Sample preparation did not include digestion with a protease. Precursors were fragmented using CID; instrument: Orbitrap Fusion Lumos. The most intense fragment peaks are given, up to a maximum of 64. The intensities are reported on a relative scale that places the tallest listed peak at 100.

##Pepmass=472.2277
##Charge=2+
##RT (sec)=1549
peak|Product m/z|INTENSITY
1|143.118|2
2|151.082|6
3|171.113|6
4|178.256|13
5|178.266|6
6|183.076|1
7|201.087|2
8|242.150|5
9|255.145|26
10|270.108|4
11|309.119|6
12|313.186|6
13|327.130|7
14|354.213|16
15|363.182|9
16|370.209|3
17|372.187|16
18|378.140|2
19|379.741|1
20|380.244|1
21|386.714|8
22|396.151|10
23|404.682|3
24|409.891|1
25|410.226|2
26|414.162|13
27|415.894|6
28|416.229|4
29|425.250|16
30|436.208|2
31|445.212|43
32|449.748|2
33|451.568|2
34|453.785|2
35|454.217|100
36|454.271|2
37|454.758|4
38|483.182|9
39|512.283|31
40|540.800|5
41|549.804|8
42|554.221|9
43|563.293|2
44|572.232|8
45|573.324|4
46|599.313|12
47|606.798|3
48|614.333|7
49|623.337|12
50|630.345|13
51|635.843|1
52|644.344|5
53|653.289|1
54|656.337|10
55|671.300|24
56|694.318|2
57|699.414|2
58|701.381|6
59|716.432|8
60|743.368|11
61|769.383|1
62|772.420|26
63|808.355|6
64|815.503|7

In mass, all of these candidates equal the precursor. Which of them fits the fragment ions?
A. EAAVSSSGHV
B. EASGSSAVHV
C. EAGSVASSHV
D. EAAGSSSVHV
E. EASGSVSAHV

Answer: B

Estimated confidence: confident
Ion assignments: 255.145 y2, 354.213 y3, 425.250 y4, 512.283 y5, 599.313 y6, 656.337 y7, 743.368 y8, 372.187 y8^2, 201.087 b2, 363.182 y8-18^2, 183.076 b2-18, 270.108 b3-18, 327.130 b4-18, 414.162 b5-18, 572.232 b7-18, 671.300 b8-18, 808.355 b9-18, 404.682 b9-18^2